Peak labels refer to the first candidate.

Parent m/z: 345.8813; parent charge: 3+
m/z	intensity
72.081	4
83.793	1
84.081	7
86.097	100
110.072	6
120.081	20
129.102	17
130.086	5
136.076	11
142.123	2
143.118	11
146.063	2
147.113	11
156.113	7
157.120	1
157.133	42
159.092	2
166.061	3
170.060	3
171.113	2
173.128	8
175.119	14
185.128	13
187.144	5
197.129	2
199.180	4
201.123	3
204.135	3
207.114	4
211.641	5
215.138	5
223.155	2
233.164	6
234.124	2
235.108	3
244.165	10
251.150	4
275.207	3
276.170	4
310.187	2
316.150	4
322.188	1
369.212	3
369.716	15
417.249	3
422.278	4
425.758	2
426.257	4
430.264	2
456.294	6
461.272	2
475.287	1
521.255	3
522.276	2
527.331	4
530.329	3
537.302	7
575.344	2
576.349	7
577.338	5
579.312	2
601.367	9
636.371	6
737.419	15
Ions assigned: 86.097 Imm-L/I; 157.133 a2; 369.716 y6^2+; 175.119 y1; 185.128 b2; 601.367 y5; 110.072 Imm-H; 426.257 y7^2+; 251.150 int. LH; 530.329 y4; 417.249 y3; 223.155 int. LH-CO; 322.188 int. LHA
Hits:
1) ALLHALIER [fairly confident]
Elemental formula: C47H82N14O12 | Error: -1.5 ppm | Explained intensity: 46% | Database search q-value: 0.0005 | Protein: Uncharacterized protein (PSYICH_LOCUS1937, A0A9P0CLC3) | Species: Psylliodes chrysocephalus | Precursor neutral mass: 1034.622 Da | Order not fixed by the main ion series: A1-L2, I7-E8
Probably mixed in: LAITVDFKK [z=3] - 147.113 y1; 275.207 y2; 422.278 y3; 537.302 y4; 636.371 y5; 737.419 y6

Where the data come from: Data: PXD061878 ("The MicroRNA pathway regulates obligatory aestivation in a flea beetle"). Sample organism: Psylliodes chrysocephalus. Conditions of this sample: material: whole body, adult females (pool of 4). Proteins were cut into peptides with trypsin. These are HCD spectra acquired on Q Exactive.